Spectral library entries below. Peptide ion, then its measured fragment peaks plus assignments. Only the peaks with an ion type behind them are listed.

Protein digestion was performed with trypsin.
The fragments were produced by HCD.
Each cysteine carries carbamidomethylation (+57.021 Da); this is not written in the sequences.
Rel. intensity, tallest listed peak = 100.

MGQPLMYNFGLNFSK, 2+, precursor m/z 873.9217
[
147.112   18 (y1),
189.069   16 (b2),
234.145   23 (y2),
289.133   9 (a3),
317.128   51 (b3),
342.183   27 (int(PLM)),
381.213   20 (y3),
478.231   7 (y4-NH3),
495.256   35 (y4),
505.247   7 (int(PLMY)),
665.362   51 (y6),
715.862   33 (y12^2),
770.882   8 (y13-H2O^2),
812.433   35 (y7),
909.442   8 (y8-NH3),
926.471   47 (y8),
1089.539   100 (y9),
1220.573   84 (y10),
1333.663   33 (y11),
1413.699   15 (y12-NH3),
1430.714   99 (y12)
]
Match probability: 99%

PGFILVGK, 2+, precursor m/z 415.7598
[
147.113   52 (y1),
155.082   70 (b2),
177.102   7 (int(GF-CO)),
186.124   25 (y2-H2O),
187.108   24 (y2-NH3),
199.180   5 (int(IL-CO)),
204.134   100 (y2),
205.098   6 (int(GF)),
227.175   24 (int(IL)),
233.163   8 (int(FI-CO)),
261.159   10 (int(FI)),
274.154   7 (a3),
302.150   95 (b3),
303.202   74 (y3),
318.181   65 (int(GFI)),
374.243   21 (int(FIL)),
431.265   48 (int(GFIL)),
500.324   24 (a5),
528.318   12 (b5),
529.376   13 (y5),
676.440   37 (y6),
733.461   89 (y7)
]
Match probability: 99%

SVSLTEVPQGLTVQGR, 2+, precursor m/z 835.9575
[
159.113   5 (a2),
173.128   2 (int(SL-CO)),
187.107   5 (b2),
201.122   3 (int(SL)),
213.085   1 (int(TE-H2O)),
226.119   1 (int(PQ)),
231.096   4 (int(TE)),
232.140   2 (y2),
256.129   9 (b3-H2O),
274.140   6 (b3),
284.161   4 (int(SLT-H2O)),
302.171   3 (int(SLT)),
330.165   3 (int(TEV)),
360.198   3 (y3),
369.213   5 (b4-H2O),
431.214   2 (int(SLTE)),
459.268   1 (y4),
470.261   4 (b5-H2O),
478.269   3 (y9^2),
488.273   1 (b5),
560.315   3 (y5),
599.302   7 (b6-H2O),
617.313   1 (b6),
698.375   3 (b7-H2O),
730.418   6 (y7),
858.478   3 (y8),
937.514   2 (y9-H2O),
938.504   6 (y9-NH3),
955.530   100 (y9),
1054.599   13 (y10),
1183.644   10 (y11),
1284.692   11 (y12),
1484.806   1 (y14)
]
Match probability: 99%

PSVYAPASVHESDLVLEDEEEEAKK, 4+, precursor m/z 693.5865
[
147.113   16 (y1),
157.097   21 (a2),
159.112   28 (int(SV-CO)),
167.081   30 (b2-H2O),
185.092   70 (b2),
187.107   18 (int(SV)),
215.140   15 (int(LE-CO)),
240.135   20 (int(APA)),
243.134   23 (int(LE)),
256.130   16 (int(PAS)),
258.144   15 (int(ASV)),
263.139   24 (int(VY)),
266.150   62 (b3-H2O),
284.160   34 (b3),
346.246   24 (y3),
350.169   18 (int(SVY)),
500.248   23 (b5-H2O),
518.261   35 (b5),
553.749   20 (y9^2),
604.332   70 (y5),
610.296   24 (y10^2),
670.813   94 (b13^2),
671.316   100 (b13^2 13C),
727.352   23 (b14^2),
727.857   36 (b14^2 13C),
752.038   20 (y20^3),
862.419   24 (y7),
863.415   24 (y7 13C),
977.441   68 (y8),
1088.461   33 (y9-H2O),
1106.494   88 (y9),
1127.548   25 (y20^2),
1219.575   74 (y10)
]
Match probability: 99%